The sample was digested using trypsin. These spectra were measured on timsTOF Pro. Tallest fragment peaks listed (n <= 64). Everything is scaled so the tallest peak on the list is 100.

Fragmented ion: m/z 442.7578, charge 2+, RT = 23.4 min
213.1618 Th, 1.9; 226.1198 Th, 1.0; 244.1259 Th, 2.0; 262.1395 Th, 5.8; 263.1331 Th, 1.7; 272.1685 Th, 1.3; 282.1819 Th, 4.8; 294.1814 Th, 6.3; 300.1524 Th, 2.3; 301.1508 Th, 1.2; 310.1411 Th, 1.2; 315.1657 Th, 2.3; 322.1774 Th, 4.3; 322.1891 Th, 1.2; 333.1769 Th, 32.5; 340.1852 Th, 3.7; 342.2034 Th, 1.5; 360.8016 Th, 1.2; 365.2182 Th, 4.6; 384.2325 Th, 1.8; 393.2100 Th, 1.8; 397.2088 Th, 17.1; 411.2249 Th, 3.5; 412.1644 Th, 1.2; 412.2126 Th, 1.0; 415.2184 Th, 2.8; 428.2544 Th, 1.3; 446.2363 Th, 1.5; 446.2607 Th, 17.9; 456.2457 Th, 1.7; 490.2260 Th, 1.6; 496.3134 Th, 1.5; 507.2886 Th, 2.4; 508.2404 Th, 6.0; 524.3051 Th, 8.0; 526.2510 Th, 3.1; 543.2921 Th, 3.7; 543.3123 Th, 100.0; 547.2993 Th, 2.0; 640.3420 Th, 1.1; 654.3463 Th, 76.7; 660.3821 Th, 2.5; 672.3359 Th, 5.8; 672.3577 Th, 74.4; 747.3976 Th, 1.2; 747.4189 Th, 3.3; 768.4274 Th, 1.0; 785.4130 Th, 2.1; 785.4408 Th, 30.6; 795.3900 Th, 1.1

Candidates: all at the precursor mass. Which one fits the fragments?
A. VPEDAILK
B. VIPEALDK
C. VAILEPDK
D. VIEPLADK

D, peptide VIEPLADK. Matches (b and y ions) = 1 for A, 5 for B, 2 for C and 8 for D.

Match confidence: 0.99
Fragment ions: y5 543.3123, y6-H2O 654.3463, y6 672.3577, y3 333.1769, y7 785.4408, y4 446.2607, int. PLAD 397.2088, y2 262.1395, int. PLA 282.1819, int. IEP-H2O 322.1774, int. IEP 340.1852, int. EPLA 411.2249, y3-H2O 315.1657, y2-H2O 244.1259, b2 213.1618, b3 342.2034, y4-H2O 428.2544